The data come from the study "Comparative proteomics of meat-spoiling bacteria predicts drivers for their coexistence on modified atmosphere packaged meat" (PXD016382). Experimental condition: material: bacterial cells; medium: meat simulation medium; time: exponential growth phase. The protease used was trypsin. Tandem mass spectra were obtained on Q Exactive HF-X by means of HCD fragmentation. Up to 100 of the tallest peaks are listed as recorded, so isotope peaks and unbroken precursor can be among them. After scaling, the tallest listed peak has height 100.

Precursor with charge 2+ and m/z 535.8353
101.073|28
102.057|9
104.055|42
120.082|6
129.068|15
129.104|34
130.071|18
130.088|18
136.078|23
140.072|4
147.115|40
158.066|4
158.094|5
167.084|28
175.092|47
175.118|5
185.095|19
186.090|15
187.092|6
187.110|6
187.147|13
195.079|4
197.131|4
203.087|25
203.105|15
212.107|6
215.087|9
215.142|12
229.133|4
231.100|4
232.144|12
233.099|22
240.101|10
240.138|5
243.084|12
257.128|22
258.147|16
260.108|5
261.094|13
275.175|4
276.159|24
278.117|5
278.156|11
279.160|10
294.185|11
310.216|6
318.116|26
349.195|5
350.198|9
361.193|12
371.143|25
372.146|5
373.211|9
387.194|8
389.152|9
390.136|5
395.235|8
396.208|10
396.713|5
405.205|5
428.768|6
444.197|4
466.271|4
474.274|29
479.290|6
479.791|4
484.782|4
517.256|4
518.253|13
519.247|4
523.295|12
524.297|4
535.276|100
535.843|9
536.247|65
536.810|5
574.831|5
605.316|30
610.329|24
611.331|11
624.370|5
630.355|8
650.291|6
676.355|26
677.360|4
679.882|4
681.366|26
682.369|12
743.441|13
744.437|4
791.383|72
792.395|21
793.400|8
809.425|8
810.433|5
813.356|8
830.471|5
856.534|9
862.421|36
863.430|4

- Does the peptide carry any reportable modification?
  No modification to report.

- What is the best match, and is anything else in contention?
  LTILKEPEK (firm, 99%)

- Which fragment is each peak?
  imm E (102.057) | y1-H2O (129.104) | y1-NH3 (130.088) | y1 (147.115) | a2 (187.147) | b2-H2O (197.131) | b2 (215.142) | y2-H2O (258.147) | y2 (276.159) | b3-H2O (310.216) | y3 (373.211) | y7²⁺ (428.768) | y8²⁺ (479.290) | y8²⁺ 13C (479.791) | y5 (630.355) | y6 (743.441) | y7 (856.534)

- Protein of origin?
  AIPR family protein (MX635_10180, A0AAW8RAR8, Carnobacterium divergens), residues 264 to 272.

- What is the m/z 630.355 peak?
  Identity of m/z 630.355: y5 - the last 5 residues (KEPEK), charge 1+.

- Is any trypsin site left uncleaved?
  1, C-terminal to K5.

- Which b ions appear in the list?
  b2.